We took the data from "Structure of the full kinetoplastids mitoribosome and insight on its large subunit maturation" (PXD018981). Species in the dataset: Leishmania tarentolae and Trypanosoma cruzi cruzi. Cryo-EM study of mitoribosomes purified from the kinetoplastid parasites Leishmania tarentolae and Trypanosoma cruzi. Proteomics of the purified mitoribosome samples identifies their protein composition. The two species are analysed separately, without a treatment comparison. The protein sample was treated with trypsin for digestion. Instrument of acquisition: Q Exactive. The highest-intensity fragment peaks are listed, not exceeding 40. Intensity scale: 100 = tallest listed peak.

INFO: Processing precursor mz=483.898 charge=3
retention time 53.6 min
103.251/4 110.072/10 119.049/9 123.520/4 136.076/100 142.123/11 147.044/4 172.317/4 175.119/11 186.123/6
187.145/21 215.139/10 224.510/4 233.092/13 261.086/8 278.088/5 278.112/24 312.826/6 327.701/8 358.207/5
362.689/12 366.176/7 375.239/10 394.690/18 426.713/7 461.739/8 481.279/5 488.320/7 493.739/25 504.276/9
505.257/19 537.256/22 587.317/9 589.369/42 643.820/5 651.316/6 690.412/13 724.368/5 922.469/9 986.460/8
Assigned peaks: y4 at 504.276; y5 +M[+15.9949] at 651.316; y6++ +H at 394.690; y8 +PT at 986.460; y8++ at 493.739; y9++ +S at 537.256; y11++ +NV at 643.820; b2 +YN at 278.112; y5-CH4SO at 587.317; y6-CH4SO at 724.368; y6-CH4SO++ at 362.689; y8-CH4SO at 922.469; y8-CH4SO++ at 461.739; y9-CH4SO++ at 505.257; b2-NH3 at 261.086; immonium H at 110.072; immonium Y at 136.076
Peptide call: YNVSPTHM[+15.9949]SLRE (prob. 99%)
Mods: oxidation on M8; Explained intensity: 58%; Bonds covered: 7 of 11; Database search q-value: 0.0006; Protein's organism: Trypanosoma cruzi; Measured neutral mass: 1448.672 Da